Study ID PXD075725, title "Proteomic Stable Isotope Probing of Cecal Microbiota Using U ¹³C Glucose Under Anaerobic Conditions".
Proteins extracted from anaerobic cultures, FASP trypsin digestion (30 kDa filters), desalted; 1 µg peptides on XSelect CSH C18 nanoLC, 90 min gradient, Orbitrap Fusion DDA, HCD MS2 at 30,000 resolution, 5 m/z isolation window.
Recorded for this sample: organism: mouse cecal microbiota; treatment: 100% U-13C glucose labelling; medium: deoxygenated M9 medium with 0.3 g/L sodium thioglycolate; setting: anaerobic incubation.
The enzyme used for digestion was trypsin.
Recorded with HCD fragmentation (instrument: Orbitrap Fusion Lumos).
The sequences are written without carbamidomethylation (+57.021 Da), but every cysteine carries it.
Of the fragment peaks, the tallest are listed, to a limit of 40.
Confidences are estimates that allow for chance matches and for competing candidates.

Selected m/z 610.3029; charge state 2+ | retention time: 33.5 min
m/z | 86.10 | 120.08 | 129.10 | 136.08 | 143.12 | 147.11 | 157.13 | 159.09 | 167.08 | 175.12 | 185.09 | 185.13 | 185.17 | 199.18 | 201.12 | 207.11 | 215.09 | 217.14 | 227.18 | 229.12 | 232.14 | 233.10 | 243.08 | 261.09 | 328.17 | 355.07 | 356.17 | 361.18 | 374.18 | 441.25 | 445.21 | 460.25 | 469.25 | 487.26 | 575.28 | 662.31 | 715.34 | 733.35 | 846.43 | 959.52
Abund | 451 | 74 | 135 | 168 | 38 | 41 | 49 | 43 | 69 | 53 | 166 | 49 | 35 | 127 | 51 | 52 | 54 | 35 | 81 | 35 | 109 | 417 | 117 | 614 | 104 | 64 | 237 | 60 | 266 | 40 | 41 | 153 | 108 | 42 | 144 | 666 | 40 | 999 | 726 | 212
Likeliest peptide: EMILASDVEGR
P(correct): 99%
Modifications: none; Calculated monoisotopic mass: 1218.5914 Da; Precursor mass error: -0.2 ppm; Intensity explained: 83%; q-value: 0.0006; Measured neutral mass: 1218.591 Da; Stretches of unproven order: E1-M2
Fragment matches:
y1: 175.12
y2: 232.14
y3: 361.18
y4: 460.25
y5: 575.28
y6: 662.31
y7: 733.35
y8: 846.43
y9: 959.52
b2: 261.09
b3: 374.18
b4: 487.26
y7-H2O: 715.34
b2-H2O: 243.08
b3-H2O: 356.17
b4-H2O: 469.25
a2: 233.10
internal-LA-CO: 157.13
internal-LA: 185.13
internal-IL-CO: 199.18
internal-VE-CO: 201.12
internal-IL: 227.18
internal-VE: 229.12
immonium L/I: 86.10